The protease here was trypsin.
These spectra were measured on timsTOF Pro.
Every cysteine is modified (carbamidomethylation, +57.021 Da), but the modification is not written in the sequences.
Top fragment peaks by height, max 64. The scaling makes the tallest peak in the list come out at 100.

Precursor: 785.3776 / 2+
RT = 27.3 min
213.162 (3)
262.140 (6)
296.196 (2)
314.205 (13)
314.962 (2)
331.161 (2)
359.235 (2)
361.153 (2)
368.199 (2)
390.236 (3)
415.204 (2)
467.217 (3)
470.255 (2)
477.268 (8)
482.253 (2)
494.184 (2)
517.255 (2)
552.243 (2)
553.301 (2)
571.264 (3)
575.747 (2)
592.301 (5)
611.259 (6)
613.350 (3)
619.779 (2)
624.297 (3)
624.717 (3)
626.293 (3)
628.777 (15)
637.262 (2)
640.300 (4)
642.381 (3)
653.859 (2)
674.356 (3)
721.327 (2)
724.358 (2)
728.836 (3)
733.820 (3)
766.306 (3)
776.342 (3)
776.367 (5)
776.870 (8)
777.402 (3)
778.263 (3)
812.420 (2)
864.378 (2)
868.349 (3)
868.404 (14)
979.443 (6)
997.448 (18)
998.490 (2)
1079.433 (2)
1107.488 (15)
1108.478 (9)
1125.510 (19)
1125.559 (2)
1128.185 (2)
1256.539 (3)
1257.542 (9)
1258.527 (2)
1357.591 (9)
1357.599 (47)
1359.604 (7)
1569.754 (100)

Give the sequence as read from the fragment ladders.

Charge 2+ and m/z 785.3776 put the neutral mass of the precursor at 1568.741 Da.

The y ladder begins at 19.018 (water plus a proton) and is read from the C-terminus:
y2 262.140: +243.122 = a gap consistent with D + K, or R + S
y3 390.236: +128.096 = K
y4 477.268: +87.032 = S
y5 592.301: +115.033 = D
y6 721.327: +129.026 = E
y7 868.404: +147.077 = F
y8 997.448: +129.044 = E
y9 1125.510: +128.062 = Q
y10 1256.539: +131.029 = M
y11 1357.591: +101.052 = T
Whole peptide (MH+) minus the last y ion: 212.16 = a gap consistent with L/I + V

b ladder, starting at 1.007 for a proton, read from the N-terminus:
b2 213.162: +212.155 = a gap consistent with L/I + V
b3 314.205: +101.043 = T

These singly charged ions give only part of the sequence: (212.155 Da)TMQEFEDSK(243.122 Da).

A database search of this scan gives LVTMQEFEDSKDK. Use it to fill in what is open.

212.155 = LV (calculated 212.152)
243.122 = DK (calculated 243.122)
Its calculated mass is 1568.739 Da, and the precursor gives 1568.741.

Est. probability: 0.99
Peak identities: 1569.754 is prec; 1125.510 is y9; 997.448 is y8; 1107.488 is y9-H2O; 628.777 is y10 2+; 868.404 is y7; 314.205 is b3; 1357.591 is y11; 1108.478 is y9-NH3; 477.268 is y4; 776.870 is prec-NH3 2+; 979.443 is y8-H2O; 262.140 is y2; 776.367 is prec-H2O 2+; 592.301 is y5; 390.236 is y3; 1256.539 is y10; 213.162 is b2; 728.836 is y12 2+; 296.196 is b3-H2O; 619.779 is y10-H2O 2+; 721.327 is y6; 361.153 is int TMQ; 331.161 is int DSK